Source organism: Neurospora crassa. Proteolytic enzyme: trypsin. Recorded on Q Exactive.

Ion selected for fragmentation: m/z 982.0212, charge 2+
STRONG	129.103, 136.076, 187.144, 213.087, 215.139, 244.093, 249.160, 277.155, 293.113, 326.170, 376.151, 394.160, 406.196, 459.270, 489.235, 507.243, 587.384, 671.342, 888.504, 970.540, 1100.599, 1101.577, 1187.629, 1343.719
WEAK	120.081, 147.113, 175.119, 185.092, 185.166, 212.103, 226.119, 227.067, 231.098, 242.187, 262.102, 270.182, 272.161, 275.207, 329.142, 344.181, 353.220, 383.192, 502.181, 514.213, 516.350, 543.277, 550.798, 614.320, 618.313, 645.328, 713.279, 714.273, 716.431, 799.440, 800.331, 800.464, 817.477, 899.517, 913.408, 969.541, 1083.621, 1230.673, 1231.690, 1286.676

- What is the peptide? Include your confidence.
  LYETLGVSPDATEAQLKK
Assignment confidence: firm, 99%
Runners-up: nothing close

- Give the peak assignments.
  129.103,y1-H2O
136.076,imm. Y
147.113,y1
185.092,internal-SP
187.144,internal-TL-CO
213.087,internal-PD
215.139,internal-TL
231.098,internal-ET
242.187,internal-LK
249.160,a2
270.182,internal-LGV
272.161,internal-TLG
275.207,y2
277.155,b2
293.113,internal-YE
326.170,internal-ETL-H2O
344.181,internal-ETL
376.151,internal-YET-H2O
394.160,internal-YET
406.196,b3
489.235,b4-H2O
507.243,b4
514.213,internal-PDATE
516.350,y4
550.798,y10++
587.384,y5
716.431,y6
800.464,y7-NH3
817.477,y7
888.504,y8
1100.599,y10
1187.629,y11
1286.676,y12
1343.719,y13

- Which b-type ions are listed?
  b2, b3 and b4.